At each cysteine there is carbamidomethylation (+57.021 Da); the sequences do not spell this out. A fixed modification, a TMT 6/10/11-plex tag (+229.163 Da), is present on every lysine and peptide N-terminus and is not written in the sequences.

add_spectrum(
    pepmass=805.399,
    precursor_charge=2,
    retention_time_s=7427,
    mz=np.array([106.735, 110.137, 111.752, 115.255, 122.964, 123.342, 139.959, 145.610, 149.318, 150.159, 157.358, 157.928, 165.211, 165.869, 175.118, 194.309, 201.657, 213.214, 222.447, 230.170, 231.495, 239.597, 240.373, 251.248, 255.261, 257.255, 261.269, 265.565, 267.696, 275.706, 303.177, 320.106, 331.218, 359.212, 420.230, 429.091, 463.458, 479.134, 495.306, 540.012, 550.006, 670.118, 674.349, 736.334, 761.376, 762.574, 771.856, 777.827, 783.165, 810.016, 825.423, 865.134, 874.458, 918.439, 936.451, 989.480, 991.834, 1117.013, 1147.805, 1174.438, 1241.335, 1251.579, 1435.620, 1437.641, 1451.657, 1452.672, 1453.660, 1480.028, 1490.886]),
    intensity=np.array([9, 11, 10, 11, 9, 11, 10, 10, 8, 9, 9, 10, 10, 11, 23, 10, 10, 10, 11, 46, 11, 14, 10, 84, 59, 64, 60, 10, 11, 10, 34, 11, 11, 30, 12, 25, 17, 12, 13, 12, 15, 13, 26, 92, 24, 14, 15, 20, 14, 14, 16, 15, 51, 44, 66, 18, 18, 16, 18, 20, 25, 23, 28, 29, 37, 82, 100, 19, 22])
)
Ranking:
#1 EFDDLSIEEQR - 99%
Modifications: only the fixed ones
Molecular formula: C66[13C]4H109N16[15N]O26
Theoretical neutral mass: 1608.7834 Da
Share of listed intensity explained: 29%
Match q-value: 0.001
Protein match: Calcium-transporting ATPase (MGAL_10B034809, A0A8B6G4E0)
Protein positions: 657-667
Organism: Mytilus galloprovincialis
Peak labels: 175.118 [y1], 303.177 [y2], 674.349 [y5], 761.376 [y6], 874.458 [y7], 989.480 [y8], 1251.579 [y10], 359.212 [b1], 736.334 [b4], 936.451 [b6], 918.439 [b6-H2O], 331.218 [a1], 230.170 [cleaved tag]

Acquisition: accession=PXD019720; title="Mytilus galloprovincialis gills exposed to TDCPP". Taxon: Mytilus galloprovincialis. Enzyme: trypsin. Which instrument? LTQ Orbitrap Elite.